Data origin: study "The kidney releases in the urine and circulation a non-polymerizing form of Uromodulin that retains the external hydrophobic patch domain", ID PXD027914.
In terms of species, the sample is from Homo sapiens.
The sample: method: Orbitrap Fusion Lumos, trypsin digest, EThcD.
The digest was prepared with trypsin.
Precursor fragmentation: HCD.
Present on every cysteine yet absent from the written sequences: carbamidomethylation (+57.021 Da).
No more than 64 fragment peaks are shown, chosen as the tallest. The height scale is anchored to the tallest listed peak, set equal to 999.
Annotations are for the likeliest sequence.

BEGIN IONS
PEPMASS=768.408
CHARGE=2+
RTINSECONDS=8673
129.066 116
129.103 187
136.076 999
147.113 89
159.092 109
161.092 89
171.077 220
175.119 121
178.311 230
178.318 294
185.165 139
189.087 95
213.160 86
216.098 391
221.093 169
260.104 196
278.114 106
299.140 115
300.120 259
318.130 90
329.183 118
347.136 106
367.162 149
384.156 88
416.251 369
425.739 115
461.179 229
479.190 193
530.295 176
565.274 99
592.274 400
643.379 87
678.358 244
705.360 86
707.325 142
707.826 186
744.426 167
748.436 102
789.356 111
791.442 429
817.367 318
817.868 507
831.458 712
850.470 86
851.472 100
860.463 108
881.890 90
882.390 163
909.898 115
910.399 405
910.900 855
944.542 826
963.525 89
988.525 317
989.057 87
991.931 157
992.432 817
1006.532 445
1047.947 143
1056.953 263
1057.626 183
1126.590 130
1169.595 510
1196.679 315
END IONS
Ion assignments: 147.113 = y1, 416.251 = y4, 530.295 = y5, 643.379 = y6, 744.426 = y7, 831.458 = y8, 944.542 = y9, 1057.626 = y10, 278.114 = b2, 479.190 = b4, 592.274 = b5, 705.360 = b6, 1006.532 = b9, 129.103 = y1-H2O, 260.104 = b2-H2O, 347.136 = b3-H2O, 461.179 = b4-H2O, 329.183 = internal TLN
Leading candidate: (carb)-SFSNIISTLNPTAK (0.90)
Calculated monoisotopic mass: 1534.7991 Da; Matched intensity: 30%; Protein's organism: Homo sapiens; Observed mass: 1534.801 Da; Residues the ladder does not order: S1-F2, S3-N4, P11-A13